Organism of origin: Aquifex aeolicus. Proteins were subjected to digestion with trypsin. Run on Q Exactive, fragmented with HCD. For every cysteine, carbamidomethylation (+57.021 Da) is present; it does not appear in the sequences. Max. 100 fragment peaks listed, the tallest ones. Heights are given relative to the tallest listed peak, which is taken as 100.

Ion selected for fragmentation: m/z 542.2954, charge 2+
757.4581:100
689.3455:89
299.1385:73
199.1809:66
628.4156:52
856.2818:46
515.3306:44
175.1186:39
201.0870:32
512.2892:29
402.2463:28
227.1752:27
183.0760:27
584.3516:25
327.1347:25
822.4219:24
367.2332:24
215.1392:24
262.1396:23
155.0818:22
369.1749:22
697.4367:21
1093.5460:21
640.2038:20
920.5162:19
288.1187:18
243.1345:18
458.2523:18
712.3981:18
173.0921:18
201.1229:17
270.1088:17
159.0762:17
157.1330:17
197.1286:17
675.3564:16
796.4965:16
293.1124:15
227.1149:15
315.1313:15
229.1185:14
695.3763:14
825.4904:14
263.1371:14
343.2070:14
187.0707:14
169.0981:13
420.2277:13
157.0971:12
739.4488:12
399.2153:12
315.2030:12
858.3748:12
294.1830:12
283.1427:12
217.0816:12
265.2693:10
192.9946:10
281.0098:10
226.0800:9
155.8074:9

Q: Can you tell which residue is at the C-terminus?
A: R (arginine).

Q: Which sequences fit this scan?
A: YYELLINR
Confidence in the match: very high
Other contenders: none

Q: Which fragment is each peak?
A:
m/z 175.1186: y1
m/z 299.1385: a2
m/z 327.1347: b2
m/z 402.2463: y3
m/z 515.3306: y4
m/z 628.4156: y5
m/z 739.4488: y6-H2O
m/z 757.4581: y6
m/z 920.5162: y7

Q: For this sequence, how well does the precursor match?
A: Referenced to the computed m/z of 542.2953, the error is +0.2 ppm.

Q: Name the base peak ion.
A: mz=757.4581; ion=y6; description=the last 6 residues (ELLINR), charge 1+